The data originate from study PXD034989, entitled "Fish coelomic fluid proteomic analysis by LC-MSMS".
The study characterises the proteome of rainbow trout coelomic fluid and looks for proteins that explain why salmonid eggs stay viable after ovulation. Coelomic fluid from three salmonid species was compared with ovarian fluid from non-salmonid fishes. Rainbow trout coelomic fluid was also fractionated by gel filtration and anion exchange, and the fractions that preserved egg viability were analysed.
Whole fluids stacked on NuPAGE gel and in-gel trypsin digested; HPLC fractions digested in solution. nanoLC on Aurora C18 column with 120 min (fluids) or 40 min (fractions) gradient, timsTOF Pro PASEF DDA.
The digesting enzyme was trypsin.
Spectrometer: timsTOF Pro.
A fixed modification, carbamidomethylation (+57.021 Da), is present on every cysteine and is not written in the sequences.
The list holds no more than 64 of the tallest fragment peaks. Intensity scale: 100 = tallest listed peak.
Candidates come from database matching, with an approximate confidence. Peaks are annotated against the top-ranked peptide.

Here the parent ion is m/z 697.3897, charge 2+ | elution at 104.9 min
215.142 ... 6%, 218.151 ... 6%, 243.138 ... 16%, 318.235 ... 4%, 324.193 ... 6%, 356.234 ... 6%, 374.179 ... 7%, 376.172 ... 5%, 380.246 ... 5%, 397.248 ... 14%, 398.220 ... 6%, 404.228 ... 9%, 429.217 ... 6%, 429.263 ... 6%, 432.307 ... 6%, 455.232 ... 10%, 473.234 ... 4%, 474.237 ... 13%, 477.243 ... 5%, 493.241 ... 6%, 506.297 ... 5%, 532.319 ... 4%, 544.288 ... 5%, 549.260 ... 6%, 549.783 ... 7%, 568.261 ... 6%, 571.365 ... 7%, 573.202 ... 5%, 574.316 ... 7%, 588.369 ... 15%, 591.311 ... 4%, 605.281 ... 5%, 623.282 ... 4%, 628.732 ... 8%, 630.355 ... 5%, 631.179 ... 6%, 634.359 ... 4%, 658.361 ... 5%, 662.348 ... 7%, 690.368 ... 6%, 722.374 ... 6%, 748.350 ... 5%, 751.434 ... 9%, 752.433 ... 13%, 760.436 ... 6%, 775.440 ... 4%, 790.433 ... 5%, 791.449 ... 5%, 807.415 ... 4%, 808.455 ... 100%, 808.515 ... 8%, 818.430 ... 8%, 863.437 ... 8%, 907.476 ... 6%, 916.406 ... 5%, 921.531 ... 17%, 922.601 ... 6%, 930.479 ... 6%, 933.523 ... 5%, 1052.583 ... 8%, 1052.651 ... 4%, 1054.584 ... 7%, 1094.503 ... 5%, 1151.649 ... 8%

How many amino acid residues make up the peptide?
13 residues long.

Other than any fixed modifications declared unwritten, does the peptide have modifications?
Negative.

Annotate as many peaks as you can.
a2 (215.142), y2 (218.151), b2 (243.138), b3-H2O (324.193), b4-H2O (455.232), b4 (473.234), y6 (588.369), y7 (751.434), y8-H2O (790.433), y8 (808.455), b8 (863.437), y9 (921.531), y10 (1052.583), y11 (1151.649)

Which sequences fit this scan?
EIVMLGYGTLVAK 0.99

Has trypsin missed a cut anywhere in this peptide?
No.

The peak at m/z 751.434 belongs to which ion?
The peak at m/z 751.434 belongs to y7, i.e. the last 7 residues (YGTLVAK), charge 1+.